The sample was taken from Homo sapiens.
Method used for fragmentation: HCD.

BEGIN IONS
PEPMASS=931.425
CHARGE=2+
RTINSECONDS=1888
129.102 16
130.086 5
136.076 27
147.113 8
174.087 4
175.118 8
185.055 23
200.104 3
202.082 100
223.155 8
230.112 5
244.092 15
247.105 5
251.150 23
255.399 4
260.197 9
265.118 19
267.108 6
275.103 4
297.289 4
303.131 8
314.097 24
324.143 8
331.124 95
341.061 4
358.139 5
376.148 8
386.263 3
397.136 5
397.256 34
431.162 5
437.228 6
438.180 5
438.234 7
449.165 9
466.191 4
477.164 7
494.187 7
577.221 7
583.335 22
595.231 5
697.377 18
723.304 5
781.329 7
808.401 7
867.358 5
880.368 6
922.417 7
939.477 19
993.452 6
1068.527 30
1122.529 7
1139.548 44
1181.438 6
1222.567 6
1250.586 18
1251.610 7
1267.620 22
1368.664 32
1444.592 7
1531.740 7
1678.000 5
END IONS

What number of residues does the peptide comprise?
Residues: 15.

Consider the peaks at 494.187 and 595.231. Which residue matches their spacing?
The residue mass of threonine (T) is 101.048, which matches the gap of 101.044.

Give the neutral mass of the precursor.
In daltons, 1860.835, from (m/z − 1.00728) × 2.

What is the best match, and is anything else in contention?
SNEYTQAENQNWHLK
Chance of being right: 0.99
Other candidates: n/a

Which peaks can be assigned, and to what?
129.10 y1-H2O+, 130.09 y1-NH3+, 136.08 imm Y, 147.11 y1+, 174.09 a2+, 185.06 b2-NH3+, 200.10 internal QA, 202.08 b2+, 223.16 internal HL-CO, 230.11 internal TQ, 244.09 internal NE, 251.15 internal HL, 260.20 y2+, 265.12 internal YT, 303.13 a3+, 314.10 b3-NH3+, 324.14 internal WH, 331.12 b3+, 397.26 y3+, 437.23 internal WHL, 466.19 a4+, 477.16 b4-NH3+, 494.19 b4+, 577.22 b5-H2O+, 583.34 y4+, 595.23 b5+, 697.38 y5+, 922.42 prec-H2O++, 939.48 y7+, 1068.53 y8+, 1122.53 y9-NH3+, 1139.55 y9+, 1250.59 y10-NH3+, 1267.62 y10+, 1368.66 y11+, 1531.74 y12+

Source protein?
Testin (TES, Q9UGI8), residues 310 to 324.

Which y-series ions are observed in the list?
y1, y2, y3, y4, y5, y7, y8, y9, y10, y11 and y12.